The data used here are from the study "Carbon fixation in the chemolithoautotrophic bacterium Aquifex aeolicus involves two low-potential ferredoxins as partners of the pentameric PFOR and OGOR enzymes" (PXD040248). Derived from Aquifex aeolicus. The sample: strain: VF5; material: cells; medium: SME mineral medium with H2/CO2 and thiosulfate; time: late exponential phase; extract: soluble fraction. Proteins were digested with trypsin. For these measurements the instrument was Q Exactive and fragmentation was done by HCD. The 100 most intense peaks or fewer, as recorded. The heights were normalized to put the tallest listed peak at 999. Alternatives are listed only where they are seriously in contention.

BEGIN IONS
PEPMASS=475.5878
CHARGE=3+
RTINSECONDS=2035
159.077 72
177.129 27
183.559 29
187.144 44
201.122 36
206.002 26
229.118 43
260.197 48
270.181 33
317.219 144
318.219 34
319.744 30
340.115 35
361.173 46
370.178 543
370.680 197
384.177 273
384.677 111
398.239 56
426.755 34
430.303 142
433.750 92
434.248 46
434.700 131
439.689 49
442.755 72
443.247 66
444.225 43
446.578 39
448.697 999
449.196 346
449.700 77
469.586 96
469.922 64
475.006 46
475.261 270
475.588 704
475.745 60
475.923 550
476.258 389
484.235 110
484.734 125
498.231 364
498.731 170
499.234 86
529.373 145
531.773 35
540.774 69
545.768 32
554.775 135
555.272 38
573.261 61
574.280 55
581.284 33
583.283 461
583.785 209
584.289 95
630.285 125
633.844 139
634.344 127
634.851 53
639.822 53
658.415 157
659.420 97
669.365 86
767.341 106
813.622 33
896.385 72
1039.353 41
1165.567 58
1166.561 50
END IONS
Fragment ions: 260.20 [y(2)], 317.22 [y(3)], 430.30 [y(4)], 529.37 [y(5)], 658.42 [y(6)], 398.24 [y(7) 2+], 426.76 [y(8) 2+], 633.84 [y(11) 2+], 669.37 [y(12) 2+], 446.58 [y(12) 3+], 159.08 [b(2)], 444.23 [b(4)], 573.26 [b(5)], 630.29 [b(6)], 767.34 [b(7)], 384.18 [b(7) 2+], 896.39 [b(8)], 448.70 [b(8) 2+], 498.23 [b(9) 2+], 554.78 [b(10) 2+], 1165.57 [b(11)], 583.28 [b(11) 2+], 639.82 [b(12) 2+], 439.69 [b(8)-H2O 2+], 545.77 [b(10)-H2O 2+], 574.28 [b(11)-H2O 2+], 469.59 [precursor-H2O 3+], 475.59 [precursor 3+], 201.12 [internal EV-CO], 229.12 [internal EV], 270.18 [internal VIG], 318.22 [y(3) isotope], 384.68 [b(7) 2+ isotope], 449.20 [b(8) 2+ isotope], 449.70 [b(8) 2+ 2nd isotope], 469.92 [precursor-H2O 3+ isotope], 475.92 [precursor 3+ isotope], 476.26 [precursor 3+ 2nd isotope], 498.73 [b(9) 2+ isotope], 499.23 [b(9) 2+ 2nd isotope], 555.27 [b(10) 2+ isotope], 583.79 [b(11) 2+ isotope], 584.29 [b(11) 2+ 2nd isotope], 634.34 [y(11) 2+ isotope], 634.85 [y(11) 2+ 2nd isotope], 659.42 [y(6) isotope], 1166.56 [b(11) isotope]
ID: SAEREGHEVIGIK (0.99)
Precursor mass error: -0.3 ppm; Intensity explained: 77%; Bond coverage: 11 of 12; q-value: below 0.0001; Protein match: ATP-dependent 6-phosphofructokinase (pfkA, O67605); Position in protein: 25-37; Species: Aquifex aeolicus; Observed mass: 1423.742 Da